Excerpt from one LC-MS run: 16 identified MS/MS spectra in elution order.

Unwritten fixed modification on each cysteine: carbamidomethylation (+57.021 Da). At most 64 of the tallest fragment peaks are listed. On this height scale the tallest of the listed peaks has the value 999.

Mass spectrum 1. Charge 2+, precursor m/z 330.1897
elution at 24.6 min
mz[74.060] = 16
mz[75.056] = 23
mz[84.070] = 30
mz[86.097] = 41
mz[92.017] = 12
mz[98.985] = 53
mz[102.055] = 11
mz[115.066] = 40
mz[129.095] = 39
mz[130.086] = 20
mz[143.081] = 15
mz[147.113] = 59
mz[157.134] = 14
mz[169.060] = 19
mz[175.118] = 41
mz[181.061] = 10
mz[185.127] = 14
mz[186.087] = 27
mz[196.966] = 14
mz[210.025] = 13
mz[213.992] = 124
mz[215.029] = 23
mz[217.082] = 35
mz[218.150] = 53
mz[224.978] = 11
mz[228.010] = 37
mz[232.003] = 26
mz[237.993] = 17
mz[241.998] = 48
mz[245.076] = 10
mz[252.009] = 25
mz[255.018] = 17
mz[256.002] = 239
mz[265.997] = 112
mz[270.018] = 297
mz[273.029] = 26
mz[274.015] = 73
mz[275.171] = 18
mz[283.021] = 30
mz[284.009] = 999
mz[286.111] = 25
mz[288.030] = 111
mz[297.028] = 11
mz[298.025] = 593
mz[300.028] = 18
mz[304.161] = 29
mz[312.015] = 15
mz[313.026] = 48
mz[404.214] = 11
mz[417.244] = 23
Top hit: AALEGAK
Assignment confidence: strong, 90%
Peaks accounted for: [(86.097, "L/I immonium"), (102.055, "E immonium"), (130.086, "y1-NH3"), (143.081, "b2"), (147.113, "y1"), (218.150, "y2"), (275.171, "y3"), (404.214, "y4")]

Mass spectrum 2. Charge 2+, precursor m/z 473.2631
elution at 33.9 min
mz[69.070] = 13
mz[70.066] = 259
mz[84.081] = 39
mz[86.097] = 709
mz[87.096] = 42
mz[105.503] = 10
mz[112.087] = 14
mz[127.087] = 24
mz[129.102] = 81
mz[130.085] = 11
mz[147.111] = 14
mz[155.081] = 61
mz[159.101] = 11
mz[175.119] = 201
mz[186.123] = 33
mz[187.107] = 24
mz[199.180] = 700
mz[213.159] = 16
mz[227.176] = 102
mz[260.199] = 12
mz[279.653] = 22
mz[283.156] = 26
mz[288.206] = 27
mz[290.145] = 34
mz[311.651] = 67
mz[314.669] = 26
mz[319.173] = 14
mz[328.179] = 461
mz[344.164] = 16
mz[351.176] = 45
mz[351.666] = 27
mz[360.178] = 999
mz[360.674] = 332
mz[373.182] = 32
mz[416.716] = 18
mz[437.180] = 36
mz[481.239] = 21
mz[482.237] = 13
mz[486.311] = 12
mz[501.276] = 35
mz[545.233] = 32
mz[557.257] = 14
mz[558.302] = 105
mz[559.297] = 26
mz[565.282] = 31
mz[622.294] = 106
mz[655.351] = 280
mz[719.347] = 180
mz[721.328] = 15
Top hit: IIPGKM(ox)DR
Assignment confidence: very strong, 99%
Peaks accounted for: [(70.066, "P immonium"), (84.081, "K-NH3 immonium"), (86.097, "L/I immonium"), (112.087, "R-NH3 immonium"), (127.087, "internal-PG-CO"), (155.081, "internal-PG"), (175.119, "y1"), (186.123, "internal-GK"), (199.180, "a2"), (227.176, "b2"), (279.653, "y5-CH4SO++"), (290.145, "y2"), (311.651, "y5++"), (328.179, "y6-CH4SO++"), (351.176, "y6-H2O++"), (351.666, "y6-NH3++"), (360.178, "y6++"), (373.182, "y3-CH4SO"), (416.716, "y7++"), (437.180, "y3"), (501.276, "y4-CH4SO"), (545.233, "internal-PGKM(ox)D"), (558.302, "y5-CH4SO"), (565.282, "y4"), (622.294, "y5"), (655.351, "y6-CH4SO"), (719.347, "y6")]

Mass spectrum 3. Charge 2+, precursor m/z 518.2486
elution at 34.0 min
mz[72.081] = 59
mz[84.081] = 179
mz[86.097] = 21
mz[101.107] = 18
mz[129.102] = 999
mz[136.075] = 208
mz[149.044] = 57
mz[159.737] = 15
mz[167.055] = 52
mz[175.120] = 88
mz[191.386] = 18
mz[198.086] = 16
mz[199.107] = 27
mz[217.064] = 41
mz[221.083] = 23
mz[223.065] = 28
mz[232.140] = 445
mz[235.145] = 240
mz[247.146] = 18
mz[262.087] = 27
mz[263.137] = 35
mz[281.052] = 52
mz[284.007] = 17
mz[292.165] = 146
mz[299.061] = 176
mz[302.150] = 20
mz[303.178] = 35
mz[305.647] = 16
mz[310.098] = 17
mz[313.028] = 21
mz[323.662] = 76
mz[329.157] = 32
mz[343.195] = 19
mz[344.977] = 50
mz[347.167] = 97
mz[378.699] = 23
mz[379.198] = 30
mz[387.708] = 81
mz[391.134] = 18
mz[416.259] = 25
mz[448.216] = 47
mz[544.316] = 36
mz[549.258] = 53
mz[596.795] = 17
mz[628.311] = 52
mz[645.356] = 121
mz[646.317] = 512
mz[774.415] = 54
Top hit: M(ox)NETQIQR
Assignment confidence: strong, 90%
Peaks accounted for: [(86.097, "L/I immonium"), (175.120, "y1"), (198.086, "b2-CH4SO"), (262.087, "b2"), (303.178, "y2"), (378.699, "y6-H2O++"), (379.198, "y6-NH3++"), (387.708, "y6++"), (391.134, "b3"), (416.259, "y3"), (544.316, "y4"), (645.356, "y5"), (774.415, "y6")]

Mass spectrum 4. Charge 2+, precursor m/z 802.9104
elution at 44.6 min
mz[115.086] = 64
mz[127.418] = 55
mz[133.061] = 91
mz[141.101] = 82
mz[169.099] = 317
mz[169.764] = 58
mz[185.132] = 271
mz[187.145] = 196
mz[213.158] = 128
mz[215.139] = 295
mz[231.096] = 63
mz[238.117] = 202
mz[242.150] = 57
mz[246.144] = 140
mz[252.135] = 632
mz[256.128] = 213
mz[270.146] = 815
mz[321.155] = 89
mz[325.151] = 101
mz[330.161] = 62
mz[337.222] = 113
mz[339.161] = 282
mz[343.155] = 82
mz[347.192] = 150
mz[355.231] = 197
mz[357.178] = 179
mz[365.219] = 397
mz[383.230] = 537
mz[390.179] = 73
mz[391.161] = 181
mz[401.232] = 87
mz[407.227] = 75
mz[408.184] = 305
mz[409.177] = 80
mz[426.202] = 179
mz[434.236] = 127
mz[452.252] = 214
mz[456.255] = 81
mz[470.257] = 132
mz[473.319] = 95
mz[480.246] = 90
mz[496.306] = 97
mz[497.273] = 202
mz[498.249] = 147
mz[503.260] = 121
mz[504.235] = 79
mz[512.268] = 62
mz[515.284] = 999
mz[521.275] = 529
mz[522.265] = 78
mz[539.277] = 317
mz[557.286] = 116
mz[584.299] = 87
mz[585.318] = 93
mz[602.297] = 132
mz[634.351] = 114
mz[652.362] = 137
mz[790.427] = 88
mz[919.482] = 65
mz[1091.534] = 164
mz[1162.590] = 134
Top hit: LVTEAGDETTDVAKR
Assignment confidence: strong, 90%
Peaks accounted for: [(213.158, "b2"), (473.319, "y4"), (790.427, "y7"), (919.482, "y8"), (1091.534, "y10"), (1162.590, "y11")]

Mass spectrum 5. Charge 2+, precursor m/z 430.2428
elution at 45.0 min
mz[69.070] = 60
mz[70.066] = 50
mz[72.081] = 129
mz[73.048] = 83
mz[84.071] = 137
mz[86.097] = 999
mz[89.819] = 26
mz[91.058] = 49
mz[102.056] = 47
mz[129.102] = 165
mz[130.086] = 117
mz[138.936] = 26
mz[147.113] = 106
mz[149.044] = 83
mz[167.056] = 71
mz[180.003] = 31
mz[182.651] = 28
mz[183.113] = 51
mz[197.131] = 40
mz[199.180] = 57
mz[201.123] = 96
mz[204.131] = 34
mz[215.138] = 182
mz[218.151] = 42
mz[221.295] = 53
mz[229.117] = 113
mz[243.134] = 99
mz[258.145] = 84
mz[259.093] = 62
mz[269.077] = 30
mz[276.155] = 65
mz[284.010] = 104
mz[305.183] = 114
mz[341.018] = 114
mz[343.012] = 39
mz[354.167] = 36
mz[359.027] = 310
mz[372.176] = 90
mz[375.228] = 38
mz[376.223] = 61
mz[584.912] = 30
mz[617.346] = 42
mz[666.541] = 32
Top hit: IEELVEK
Assignment confidence: strong, 90%
Peaks accounted for: [(72.081, "V immonium"), (86.097, "L/I immonium"), (102.056, "E immonium"), (129.102, "y1-H2O"), (130.086, "y1-NH3"), (147.113, "y1"), (201.123, "internal-VE-CO"), (215.138, "a2"), (229.117, "internal-VE"), (243.134, "b2"), (258.145, "y2-H2O"), (259.093, "internal-EE"), (276.155, "y2"), (354.167, "b3-H2O"), (372.176, "b3"), (375.228, "y3"), (617.346, "y5")]

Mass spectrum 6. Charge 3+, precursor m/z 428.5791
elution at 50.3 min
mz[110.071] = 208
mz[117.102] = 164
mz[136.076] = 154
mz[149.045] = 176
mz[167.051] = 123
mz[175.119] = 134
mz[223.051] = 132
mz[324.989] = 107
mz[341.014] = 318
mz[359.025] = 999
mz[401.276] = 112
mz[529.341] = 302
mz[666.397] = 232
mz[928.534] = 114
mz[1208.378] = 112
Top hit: VQQVYHQIIR
Assignment confidence: strong, 90%
Peaks accounted for: [(110.071, "H immonium"), (136.076, "Y immonium"), (175.119, "y1"), (529.341, "y4"), (666.397, "y5"), (928.534, "y7")]

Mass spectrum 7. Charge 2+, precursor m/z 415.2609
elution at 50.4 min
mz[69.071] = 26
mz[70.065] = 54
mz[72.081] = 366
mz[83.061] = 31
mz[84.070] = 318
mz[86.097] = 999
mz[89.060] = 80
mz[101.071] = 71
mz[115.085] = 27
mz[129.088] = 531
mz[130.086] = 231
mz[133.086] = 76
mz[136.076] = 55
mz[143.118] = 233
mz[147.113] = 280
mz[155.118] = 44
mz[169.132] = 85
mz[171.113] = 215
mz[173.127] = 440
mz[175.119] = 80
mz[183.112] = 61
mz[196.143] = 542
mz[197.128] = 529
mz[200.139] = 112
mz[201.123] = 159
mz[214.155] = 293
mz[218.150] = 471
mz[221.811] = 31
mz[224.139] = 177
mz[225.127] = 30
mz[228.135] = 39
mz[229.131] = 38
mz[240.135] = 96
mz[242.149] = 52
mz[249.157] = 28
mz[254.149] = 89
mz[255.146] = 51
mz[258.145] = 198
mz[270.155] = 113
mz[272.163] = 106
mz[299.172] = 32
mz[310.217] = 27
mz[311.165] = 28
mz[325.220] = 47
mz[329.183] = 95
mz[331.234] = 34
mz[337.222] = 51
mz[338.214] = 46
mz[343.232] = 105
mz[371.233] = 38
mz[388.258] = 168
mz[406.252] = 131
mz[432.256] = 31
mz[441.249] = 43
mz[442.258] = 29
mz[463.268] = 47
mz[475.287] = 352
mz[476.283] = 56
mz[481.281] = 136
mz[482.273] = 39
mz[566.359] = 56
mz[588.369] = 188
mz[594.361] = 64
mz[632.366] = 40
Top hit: QILSGIAK
Assignment confidence: very strong, 99%
Peaks accounted for: [(86.097, "L/I immonium"), (101.071, "a1"), (130.086, "y1-NH3"), (143.118, "internal-GI-CO"), (147.113, "y1"), (171.113, "internal-GI"), (200.139, "y2-H2O"), (201.123, "y2-NH3"), (214.155, "a2"), (218.150, "y2"), (224.139, "b2-H2O"), (225.127, "b2-NH3"), (240.135, "internal-LSG-H2O"), (242.149, "b2"), (258.145, "internal-LSG"), (329.183, "internal-SGIA"), (331.234, "y3"), (337.222, "b3-H2O"), (338.214, "b3-NH3"), (371.233, "y4-NH3"), (388.258, "y4"), (406.252, "precursor-H2O++"), (442.258, "b4"), (475.287, "y5"), (481.281, "b5-H2O"), (588.369, "y6"), (594.361, "b6-H2O")]

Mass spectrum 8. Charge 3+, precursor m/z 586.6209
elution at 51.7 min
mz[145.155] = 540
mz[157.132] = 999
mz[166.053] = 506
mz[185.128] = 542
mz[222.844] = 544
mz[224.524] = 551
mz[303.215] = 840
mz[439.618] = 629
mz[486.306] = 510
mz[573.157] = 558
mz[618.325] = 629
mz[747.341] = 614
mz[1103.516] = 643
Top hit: LAEFGHNELEEGEKR
Assignment confidence: strong, 90%
Peaks accounted for: [(157.132, "a2"), (185.128, "b2"), (303.215, "y2"), (618.325, "y5"), (1103.516, "y9")]

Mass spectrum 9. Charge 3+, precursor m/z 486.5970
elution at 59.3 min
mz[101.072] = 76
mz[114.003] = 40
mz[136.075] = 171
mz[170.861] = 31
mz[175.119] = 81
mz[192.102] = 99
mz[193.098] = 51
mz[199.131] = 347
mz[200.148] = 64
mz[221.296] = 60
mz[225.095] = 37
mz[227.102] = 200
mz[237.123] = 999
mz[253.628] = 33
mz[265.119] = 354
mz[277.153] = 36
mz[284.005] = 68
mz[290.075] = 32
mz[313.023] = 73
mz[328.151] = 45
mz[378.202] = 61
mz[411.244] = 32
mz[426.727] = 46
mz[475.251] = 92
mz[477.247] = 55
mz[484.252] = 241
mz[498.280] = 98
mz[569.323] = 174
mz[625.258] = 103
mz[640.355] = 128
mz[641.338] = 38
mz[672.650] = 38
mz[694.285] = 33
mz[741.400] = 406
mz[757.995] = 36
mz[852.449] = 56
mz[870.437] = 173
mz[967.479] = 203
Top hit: TYLLPETAASHVR
Assignment confidence: very strong, 99%
Peaks accounted for: [(136.075, "Y immonium"), (175.119, "y1"), (227.102, "internal-PE"), (237.123, "a2"), (265.119, "b2"), (277.153, "internal-YL"), (328.151, "internal-PET"), (378.202, "b3"), (411.244, "y3"), (426.727, "y8-H2O++"), (475.251, "y9-H2O++"), (484.252, "y9++"), (498.280, "y4"), (569.323, "y5"), (640.355, "y6"), (741.400, "y7"), (852.449, "y8-H2O"), (870.437, "y8"), (967.479, "y9")]

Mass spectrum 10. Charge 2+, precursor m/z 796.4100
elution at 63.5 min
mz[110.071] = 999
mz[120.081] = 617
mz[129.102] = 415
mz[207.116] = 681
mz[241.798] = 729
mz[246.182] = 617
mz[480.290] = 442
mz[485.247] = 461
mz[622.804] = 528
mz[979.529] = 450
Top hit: SFIHQQEEISFVK
Assignment confidence: strong, 90%
Peaks accounted for: [(110.071, "H immonium"), (120.081, "F immonium"), (129.102, "y1-H2O"), (207.116, "a2"), (246.182, "y2"), (480.290, "y4"), (485.247, "b4")]

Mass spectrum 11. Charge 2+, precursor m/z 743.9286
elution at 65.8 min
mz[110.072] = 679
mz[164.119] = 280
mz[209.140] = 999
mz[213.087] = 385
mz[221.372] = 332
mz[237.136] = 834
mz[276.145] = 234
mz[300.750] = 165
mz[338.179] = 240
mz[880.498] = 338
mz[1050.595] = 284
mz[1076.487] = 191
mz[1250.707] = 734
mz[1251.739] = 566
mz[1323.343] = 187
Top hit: HVTVGLGGPLNGIPR
Assignment confidence: strong, 90%
Peaks accounted for: [(110.072, "H immonium"), (209.140, "a2"), (237.136, "b2"), (338.179, "b3"), (880.498, "y9"), (1050.595, "y11"), (1250.707, "y13")]

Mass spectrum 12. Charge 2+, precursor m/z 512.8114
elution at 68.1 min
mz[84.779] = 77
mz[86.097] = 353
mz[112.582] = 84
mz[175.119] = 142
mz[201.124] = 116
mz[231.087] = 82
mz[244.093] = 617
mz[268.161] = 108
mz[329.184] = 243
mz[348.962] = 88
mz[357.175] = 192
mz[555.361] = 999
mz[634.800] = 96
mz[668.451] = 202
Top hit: AGDIIPAVLR
Assignment confidence: strong, 90%
Peaks accounted for: [(86.097, "L/I immonium"), (175.119, "y1"), (244.093, "b3"), (329.184, "a4"), (357.175, "b4"), (555.361, "y5"), (668.451, "y6")]

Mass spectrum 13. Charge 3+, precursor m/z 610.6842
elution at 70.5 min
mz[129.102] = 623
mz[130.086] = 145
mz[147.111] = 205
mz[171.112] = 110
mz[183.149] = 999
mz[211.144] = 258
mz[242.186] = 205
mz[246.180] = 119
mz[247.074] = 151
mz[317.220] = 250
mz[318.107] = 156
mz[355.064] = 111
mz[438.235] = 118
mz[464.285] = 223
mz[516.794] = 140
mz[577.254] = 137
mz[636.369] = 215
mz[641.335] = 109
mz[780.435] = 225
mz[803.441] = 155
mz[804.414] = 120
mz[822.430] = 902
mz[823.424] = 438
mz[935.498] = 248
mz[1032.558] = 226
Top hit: LKTPISGTPIGETAFAVK
Assignment confidence: strong, 90%
Peaks accounted for: [(129.102, "y1-H2O"), (130.086, "y1-NH3"), (147.111, "y1"), (171.112, "internal-IG"), (183.149, "internal-PI-CO"), (211.144, "internal-PI"), (242.186, "b2"), (246.180, "y2"), (317.220, "y3"), (464.285, "y4"), (516.794, "y10++"), (636.369, "y6"), (804.414, "y8-H2O"), (822.430, "y8"), (1032.558, "y10")]

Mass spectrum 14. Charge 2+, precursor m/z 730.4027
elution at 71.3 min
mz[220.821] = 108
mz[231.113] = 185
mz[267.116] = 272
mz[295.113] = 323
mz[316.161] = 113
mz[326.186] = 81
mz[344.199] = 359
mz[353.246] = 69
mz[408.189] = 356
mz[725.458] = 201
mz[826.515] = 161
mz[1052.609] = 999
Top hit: M(ox)FLPETPAVIVAR
Assignment confidence: strong, 90%
Peaks accounted for: [(231.113, "b2-CH4SO"), (267.116, "a2"), (295.113, "b2"), (344.199, "b3-CH4SO"), (408.189, "b3"), (725.458, "y7"), (826.515, "y8"), (1052.609, "y10")]

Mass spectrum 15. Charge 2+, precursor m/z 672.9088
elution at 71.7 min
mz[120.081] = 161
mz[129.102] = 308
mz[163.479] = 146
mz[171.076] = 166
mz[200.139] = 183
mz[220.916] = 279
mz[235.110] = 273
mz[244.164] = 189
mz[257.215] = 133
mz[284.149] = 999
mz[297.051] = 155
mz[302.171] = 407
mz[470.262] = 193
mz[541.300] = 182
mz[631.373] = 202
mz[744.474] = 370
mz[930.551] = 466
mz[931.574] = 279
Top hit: STLLSVITSAKPK
Assignment confidence: strong, 90%
Peaks accounted for: [(129.102, "y1-H2O"), (171.076, "b2-H2O"), (244.164, "y2"), (302.171, "b3"), (631.373, "y6"), (744.474, "y7"), (930.551, "y9")]

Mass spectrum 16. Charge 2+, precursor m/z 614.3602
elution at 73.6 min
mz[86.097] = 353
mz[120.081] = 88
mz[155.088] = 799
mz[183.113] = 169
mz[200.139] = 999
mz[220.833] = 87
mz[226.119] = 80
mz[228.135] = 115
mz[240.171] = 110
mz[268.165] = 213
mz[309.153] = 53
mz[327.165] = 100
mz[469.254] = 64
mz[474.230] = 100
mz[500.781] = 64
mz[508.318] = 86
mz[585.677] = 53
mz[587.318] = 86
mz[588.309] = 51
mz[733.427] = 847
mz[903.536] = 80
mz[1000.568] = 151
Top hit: NLPGIPQTFLK
Assignment confidence: strong, 90%
Peaks accounted for: [(86.097, "L/I immonium"), (120.081, "F immonium"), (200.139, "a2"), (226.119, "internal-PQ"), (228.135, "b2"), (268.165, "internal-LPG"), (327.165, "internal-PQT"), (508.318, "y4"), (587.318, "internal-PQTFL"), (733.427, "y6"), (903.536, "y8"), (1000.568, "y9")]

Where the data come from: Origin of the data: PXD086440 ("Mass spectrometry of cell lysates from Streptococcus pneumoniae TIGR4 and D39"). The study's record names Streptococcus pneumoniae TIGR4 and Streptococcus pneumoniae D39. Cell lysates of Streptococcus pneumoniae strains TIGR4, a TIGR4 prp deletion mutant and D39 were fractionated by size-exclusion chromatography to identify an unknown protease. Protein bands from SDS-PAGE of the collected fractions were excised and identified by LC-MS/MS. Protease used: trypsin. Note that the instrument was Q Exactive HF.